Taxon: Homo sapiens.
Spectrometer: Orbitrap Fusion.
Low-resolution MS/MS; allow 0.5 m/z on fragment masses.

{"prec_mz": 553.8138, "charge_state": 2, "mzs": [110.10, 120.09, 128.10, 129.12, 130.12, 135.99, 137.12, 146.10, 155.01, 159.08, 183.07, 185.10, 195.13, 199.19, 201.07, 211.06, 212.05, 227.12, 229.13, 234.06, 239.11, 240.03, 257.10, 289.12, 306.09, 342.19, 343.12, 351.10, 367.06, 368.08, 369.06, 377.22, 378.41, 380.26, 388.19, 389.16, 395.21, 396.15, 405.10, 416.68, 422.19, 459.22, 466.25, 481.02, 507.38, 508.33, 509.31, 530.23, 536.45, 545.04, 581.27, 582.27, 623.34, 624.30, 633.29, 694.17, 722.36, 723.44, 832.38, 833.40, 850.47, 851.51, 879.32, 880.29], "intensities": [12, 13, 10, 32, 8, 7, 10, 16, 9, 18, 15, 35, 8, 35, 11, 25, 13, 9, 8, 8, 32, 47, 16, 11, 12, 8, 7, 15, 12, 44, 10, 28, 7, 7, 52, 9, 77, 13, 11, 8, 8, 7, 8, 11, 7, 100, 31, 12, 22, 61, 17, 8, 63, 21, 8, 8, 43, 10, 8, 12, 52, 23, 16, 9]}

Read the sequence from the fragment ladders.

Precursor: m/z 553.8138; charge: 2+; neutral mass: 1105.613 Da.

Here is the y series, read from the C-terminus and starting from water plus a proton (19.018):
y? 185.10: +166.08 = unidentified residues
y? 395.21: +210.11 = a gap (could be L/I + P, in either order)
y? 508.33: +113.12 = L/I
y? 623.34: +115.01 = D
y? 722.36: +99.02 = V
y? 850.47: +128.11 = K/Q
Subtract the last y ion from the whole peptide (MH+): 256.15 = perhaps K/Q + K/Q

Partial sequence: <gap 256.15>(K/Q)VDL<gap 210.11><gap 166.08>. L is written for L/I.

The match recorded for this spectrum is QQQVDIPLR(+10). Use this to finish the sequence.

256.15 Da is QQ, whose residues add up to 256.117.
210.11 Da is PL, whose residues add up to 210.137.
166.08 Da is R(+10), whose residues add up to 166.109.
Its calculated mass is 1105.612 Da, and the precursor gives 1105.613.

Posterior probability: 99%
Annotation:
y1	185.10
a2	229.13
b2-18	239.11
b2-17	240.03
b2	257.10
b3-18	367.06
b3-17	368.08
b3-17+i	369.06
y3-18	377.22
y3-18+i	378.41
y3	395.21
y3+i	396.15
b4-18	466.25
y4	508.33
y4+i	509.31
prec-18^2	545.04
b5-18	581.27
b5-18+i	582.27
y5	623.34
y5+i	624.30
b6-18	694.17
y6	722.36
y6+i	723.44
y7-18	832.38
y7-17	833.40
y7	850.47
y7+i	851.51